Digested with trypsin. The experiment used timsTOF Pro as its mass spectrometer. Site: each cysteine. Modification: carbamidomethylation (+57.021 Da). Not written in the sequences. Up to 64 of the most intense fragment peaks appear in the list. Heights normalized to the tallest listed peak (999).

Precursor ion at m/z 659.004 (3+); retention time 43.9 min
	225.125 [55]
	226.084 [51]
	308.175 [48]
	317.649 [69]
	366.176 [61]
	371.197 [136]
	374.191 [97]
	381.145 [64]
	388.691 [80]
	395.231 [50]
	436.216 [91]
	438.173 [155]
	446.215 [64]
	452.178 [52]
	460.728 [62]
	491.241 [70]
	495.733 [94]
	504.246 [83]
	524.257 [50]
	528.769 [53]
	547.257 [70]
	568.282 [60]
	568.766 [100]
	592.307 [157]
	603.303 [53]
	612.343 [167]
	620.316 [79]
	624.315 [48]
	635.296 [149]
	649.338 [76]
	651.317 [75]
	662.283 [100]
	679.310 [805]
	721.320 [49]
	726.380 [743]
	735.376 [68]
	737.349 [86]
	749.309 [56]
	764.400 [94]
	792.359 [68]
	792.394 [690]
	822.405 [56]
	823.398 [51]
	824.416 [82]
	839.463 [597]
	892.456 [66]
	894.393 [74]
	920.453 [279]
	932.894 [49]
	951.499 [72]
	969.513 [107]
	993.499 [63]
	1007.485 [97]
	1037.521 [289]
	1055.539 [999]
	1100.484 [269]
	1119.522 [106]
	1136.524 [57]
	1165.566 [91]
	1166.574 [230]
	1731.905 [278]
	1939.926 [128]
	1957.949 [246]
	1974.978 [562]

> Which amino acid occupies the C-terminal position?
Residue: lysine (K).

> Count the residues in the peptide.
The peptide has 17 residues.

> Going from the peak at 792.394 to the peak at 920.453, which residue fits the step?
Measured gap 128.059 versus residue mass 128.059: a match to glutamine (Q).

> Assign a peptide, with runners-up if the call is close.
DQHGLQLQSEINQLHSK, 99%

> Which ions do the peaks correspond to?
371.197 y3, 612.343 y5, 726.380 y6, 839.463 y7, 1055.539 y9, 592.307 y10++, 1731.905 y15, 381.145 b3, 438.173 b4, 679.310 b6, 792.394 b7, 920.453 b8, 460.728 b8++, 1007.485 b9, 504.246 b9++, 1136.524 b10, 568.766 b10++, 951.499 y8-NH3, 1037.521 y9-H2O, 1165.566 y10-H2O, 1166.574 y10-NH3, 226.084 b2-H2O, 662.283 b6-NH3, 495.733 b9-NH3++, 737.349 b13-H2O++, 651.317 a6, 764.400 a7, 892.456 a8, 1974.978 parent